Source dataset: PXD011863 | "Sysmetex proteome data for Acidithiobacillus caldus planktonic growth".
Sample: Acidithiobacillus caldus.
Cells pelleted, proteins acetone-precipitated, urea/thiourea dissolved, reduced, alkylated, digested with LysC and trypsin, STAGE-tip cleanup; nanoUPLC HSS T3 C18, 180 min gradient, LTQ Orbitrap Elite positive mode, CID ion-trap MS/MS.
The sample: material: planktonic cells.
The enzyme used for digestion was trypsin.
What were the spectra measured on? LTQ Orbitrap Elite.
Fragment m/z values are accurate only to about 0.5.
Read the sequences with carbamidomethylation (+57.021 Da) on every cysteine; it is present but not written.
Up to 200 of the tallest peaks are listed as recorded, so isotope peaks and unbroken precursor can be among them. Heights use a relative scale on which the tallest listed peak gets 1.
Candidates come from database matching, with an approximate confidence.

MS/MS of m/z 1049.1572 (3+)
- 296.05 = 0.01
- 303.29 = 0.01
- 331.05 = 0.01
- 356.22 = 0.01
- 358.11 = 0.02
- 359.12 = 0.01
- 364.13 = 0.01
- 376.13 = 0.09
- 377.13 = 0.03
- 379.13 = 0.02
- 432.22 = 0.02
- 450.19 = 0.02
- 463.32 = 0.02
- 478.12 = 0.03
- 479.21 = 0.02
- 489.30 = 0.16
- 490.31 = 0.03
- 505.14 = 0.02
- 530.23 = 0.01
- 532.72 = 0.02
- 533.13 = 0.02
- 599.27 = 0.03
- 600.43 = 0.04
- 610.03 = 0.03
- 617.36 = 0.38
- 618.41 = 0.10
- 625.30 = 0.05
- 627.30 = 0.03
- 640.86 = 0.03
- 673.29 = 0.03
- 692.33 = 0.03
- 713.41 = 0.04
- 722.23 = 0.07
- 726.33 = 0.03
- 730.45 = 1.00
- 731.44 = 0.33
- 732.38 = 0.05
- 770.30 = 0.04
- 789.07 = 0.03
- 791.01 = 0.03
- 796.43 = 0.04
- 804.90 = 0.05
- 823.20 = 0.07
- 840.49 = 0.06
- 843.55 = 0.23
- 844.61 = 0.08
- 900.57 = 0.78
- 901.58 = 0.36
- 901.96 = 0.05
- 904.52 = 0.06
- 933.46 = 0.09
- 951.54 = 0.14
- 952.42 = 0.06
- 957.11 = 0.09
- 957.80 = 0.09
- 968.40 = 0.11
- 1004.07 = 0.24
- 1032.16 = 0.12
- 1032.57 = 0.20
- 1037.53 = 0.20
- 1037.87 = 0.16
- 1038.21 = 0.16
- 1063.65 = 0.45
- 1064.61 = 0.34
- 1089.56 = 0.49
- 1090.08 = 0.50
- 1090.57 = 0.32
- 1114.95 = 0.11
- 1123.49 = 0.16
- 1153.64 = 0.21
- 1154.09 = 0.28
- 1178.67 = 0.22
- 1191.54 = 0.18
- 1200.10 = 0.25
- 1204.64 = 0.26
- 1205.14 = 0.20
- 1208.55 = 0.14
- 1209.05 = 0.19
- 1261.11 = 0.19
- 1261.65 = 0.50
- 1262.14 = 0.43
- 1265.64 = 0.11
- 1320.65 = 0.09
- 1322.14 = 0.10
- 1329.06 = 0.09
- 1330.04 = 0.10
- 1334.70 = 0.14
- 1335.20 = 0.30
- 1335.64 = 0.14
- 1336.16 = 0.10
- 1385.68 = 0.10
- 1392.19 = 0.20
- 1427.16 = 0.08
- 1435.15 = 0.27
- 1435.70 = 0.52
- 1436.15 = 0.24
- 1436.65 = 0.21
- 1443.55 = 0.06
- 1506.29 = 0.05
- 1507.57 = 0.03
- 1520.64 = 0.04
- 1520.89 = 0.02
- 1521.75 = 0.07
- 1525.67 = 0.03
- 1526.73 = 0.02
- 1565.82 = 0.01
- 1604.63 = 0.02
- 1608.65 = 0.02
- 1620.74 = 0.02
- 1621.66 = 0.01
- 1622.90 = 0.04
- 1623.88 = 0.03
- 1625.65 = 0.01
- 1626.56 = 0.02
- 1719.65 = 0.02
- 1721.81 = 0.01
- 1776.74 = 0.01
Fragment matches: 376.13 y3 +NSR, 489.30 y4 +I, 617.36 y5 +Q, 730.45 y6 +L, 843.55 y7 +I, 900.57 y8 +G, 1063.65 y9 +Y, 1178.67 y10 +D, 1261.65 y11 +T[-18.0106], 1520.64 y14 +DGS, 1089.56 y20(2+), 1153.64 y21(2+) +Q, 1261.11 y23(2+) +NT, 1334.70 y24(2+) +F, 1435.15 y26(2+) +SN, 478.12 b4, 625.30 b5 +F, 840.49 b7 +NT, 968.40 b8 +Q, 1208.55 b22(2+), 1329.06 b24(2+) +LQ, 1385.68 b25(2+) +I, 600.43 y5-NH3, 713.41 y6-NH3, 722.23 b6-NH3, 1114.95 b20-NH3(2+) or b20-H2O(2+), 1123.49 b20(2+) or b10-NH3, 377.13 y3+i, 490.31 y4+i, 618.41 y5+i, 731.44 y6+i, 844.61 y7+i, 901.58 y8+i, 1064.61 y9+i
Best match: FESNFNTQATNRNTDGST[-18.0106]DYGILQINSR
Match confidence: uncertain, 55%
Close rivals: FESNFNTQAT[-18.0106]NRNTDGSTDYGILQINSR (outside chance, 10%); FESNFNTQATNRNTDGS[-18.0106]TDYGILQINSR (outside chance, 10%); FESNFNTQATNRNTD[-18.0106]GSTDYGILQINSR (outside chance, 5%); other (outside chance, 20%)
Observed mass: 3144.450 Da